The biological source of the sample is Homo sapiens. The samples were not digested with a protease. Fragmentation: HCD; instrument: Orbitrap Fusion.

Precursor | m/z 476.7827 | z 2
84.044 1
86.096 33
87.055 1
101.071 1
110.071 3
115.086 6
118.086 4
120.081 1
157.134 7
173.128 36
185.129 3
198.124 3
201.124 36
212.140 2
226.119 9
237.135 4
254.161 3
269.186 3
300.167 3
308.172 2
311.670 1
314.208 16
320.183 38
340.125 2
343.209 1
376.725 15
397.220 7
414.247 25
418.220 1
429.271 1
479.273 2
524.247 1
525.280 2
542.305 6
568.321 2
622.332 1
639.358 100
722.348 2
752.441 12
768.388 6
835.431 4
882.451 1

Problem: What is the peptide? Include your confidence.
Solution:
1) SLLPQPRAA: 99%

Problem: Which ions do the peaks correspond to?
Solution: 639.358 (y6); 320.183 (y6 2+); 173.128 (a2); 201.124 (b2); 86.096 (immonium L/I); 414.247 (y4); 314.208 (b3); 376.725 (y7 2+); 752.441 (y7); 226.119 (int PQ); 397.220 (y4-NH3); 542.305 (y5); 254.161 (int PR); 198.124 (int PQ-CO); 300.167 (y3-NH3); 525.280 (y5-NH3); 479.273 (int PQPR); 101.071 (immonium Q); 622.332 (y6-NH3); 311.670 (y6-NH3 2+); 84.044 (immonium Q-NH3)
Likely co-fragmented peptide: ALDSHPTIV, 2+, precursor 476.76. Ions: 118.086 (y1); 185.129 (b2); 429.271 (y4); 524.247 (b5); 722.348 (b7); 768.388 (y7); 835.431 (b8)